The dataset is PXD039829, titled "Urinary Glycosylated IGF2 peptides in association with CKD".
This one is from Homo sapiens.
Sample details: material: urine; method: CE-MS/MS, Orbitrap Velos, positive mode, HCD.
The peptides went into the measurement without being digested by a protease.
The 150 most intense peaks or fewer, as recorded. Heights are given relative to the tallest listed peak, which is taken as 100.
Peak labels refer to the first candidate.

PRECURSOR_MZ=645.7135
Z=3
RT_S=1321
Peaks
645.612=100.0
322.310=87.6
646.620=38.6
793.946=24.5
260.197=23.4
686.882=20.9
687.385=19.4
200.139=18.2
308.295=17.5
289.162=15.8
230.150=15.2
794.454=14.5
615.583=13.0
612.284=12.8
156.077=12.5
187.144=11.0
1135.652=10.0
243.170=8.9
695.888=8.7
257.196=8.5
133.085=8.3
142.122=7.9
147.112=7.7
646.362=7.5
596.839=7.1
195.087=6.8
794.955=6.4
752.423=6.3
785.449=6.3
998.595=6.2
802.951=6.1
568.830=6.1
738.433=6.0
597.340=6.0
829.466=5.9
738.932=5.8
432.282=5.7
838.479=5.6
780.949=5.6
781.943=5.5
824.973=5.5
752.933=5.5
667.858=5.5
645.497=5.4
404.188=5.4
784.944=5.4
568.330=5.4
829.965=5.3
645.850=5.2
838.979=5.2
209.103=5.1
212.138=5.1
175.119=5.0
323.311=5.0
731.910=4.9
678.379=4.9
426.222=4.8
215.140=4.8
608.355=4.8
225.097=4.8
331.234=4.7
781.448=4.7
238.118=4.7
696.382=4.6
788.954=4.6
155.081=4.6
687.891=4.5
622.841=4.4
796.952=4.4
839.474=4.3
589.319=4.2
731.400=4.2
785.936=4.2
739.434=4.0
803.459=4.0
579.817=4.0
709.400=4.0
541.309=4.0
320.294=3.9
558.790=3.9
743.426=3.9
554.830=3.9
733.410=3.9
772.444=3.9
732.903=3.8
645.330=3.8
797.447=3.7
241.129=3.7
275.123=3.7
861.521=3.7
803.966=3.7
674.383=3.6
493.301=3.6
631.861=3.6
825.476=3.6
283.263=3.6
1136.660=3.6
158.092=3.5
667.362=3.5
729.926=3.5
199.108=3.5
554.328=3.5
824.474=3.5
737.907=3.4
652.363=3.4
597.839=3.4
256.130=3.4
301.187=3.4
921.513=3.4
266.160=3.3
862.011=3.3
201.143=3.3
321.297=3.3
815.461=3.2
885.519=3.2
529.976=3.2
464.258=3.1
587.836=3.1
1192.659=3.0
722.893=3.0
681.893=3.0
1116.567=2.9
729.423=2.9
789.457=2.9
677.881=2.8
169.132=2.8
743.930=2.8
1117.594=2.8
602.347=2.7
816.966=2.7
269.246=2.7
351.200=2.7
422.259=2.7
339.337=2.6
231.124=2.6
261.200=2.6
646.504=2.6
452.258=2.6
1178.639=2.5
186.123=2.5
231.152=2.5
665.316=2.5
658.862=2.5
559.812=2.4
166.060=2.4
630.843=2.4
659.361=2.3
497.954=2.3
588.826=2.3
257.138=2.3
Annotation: a2 at 187.14, b2 at 215.14, internal GPT-H2O at 238.12, y2-NH3 at 243.17, internal GPT at 256.13, y2 at 260.20, y2 isotope at 261.20, b5-NH3++ at 301.19, y3 at 331.23, b7-H2O++ at 422.26, y4 at 432.28, b9-NH3++ at 559.81, b9++ at 568.33, b9++ isotope at 568.83, b10-H2O++ at 587.84, b10++ at 596.84, b10++ isotope at 597.34, b10++ 2nd isotope at 597.84, b12-H2O++ at 686.88, b12-H2O++ isotope at 687.39, b12-H2O++ 2nd isotope at 687.89, b12++ at 695.89, y13++ at 732.90, y13++ isotope at 733.41, b13-H2O++ at 743.43, b13-H2O++ isotope at 743.93, b13++ at 752.42, b14-H2O++ at 793.95, b14-H2O++ isotope at 794.45, b14-H2O++ 2nd isotope at 794.96, y14++ at 796.95, y14++ isotope at 797.45, b14++ at 802.95, b14++ isotope at 803.46, b14++ 2nd isotope at 803.97, b15-H2O++ at 829.47, b15-H2O++ isotope at 829.97, b15++ at 838.48, b15++ isotope at 838.98, b15++ 2nd isotope at 839.47, b7 at 861.52, b8 at 998.60, b9 at 1135.65, b9 isotope at 1136.66, b10 at 1192.66
Plausible peptides:
#1 LTKKFSRHHGPTITAKL (prob. 99%)
PTMs: none | Precursor error: -1.4 ppm | Matched intensity: 30% | Cleavages seen: 11 of 16 | Measured neutral mass: 1934.119 Da | Residues the ladder does not order: L1-T2, F5-R7, P11-T12, K16-L17